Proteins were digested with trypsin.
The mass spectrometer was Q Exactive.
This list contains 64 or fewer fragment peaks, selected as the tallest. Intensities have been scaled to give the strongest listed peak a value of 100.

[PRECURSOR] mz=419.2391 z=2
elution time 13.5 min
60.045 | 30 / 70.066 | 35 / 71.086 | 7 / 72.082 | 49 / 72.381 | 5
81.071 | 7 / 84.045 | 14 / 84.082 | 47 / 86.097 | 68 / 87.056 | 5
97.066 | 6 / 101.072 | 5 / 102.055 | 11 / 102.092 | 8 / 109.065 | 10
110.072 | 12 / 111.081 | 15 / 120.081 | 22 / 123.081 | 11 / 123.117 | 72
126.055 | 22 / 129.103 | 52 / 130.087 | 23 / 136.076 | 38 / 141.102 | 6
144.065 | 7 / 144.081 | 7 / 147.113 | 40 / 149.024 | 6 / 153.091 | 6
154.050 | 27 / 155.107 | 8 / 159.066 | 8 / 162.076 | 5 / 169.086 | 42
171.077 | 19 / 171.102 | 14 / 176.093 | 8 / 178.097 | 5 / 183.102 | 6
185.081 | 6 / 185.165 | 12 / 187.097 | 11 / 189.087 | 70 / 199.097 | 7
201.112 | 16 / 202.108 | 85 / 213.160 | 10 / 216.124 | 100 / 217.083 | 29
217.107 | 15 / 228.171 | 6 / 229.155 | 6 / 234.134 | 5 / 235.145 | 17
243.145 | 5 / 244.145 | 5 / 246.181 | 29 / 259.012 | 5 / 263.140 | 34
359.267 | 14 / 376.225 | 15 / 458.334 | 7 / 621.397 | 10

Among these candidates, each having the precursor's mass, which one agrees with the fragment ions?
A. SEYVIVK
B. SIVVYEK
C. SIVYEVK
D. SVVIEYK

Selected: A, SEYVIVK. b and y ions matched in the spectrum: 6 for A, 1 for B, 2 for C and 1 for D.

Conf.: confident
Peak identities: y1 = 147.113, y2 = 246.181, y3 = 359.267, y4 = 458.334, y5 = 621.397, b2 = 217.083, y1-H2O = 129.103, y1-NH3 = 130.087, y2-H2O = 228.171, y2-NH3 = 229.155, a1 = 60.045, a2 = 189.087, int. YVI = 376.225, imm(V) = 72.082, imm(E-H2O) = 84.045, imm(K-NH3) = 84.082, imm(L/I) = 86.097, imm(E) = 102.055, imm(Y) = 136.076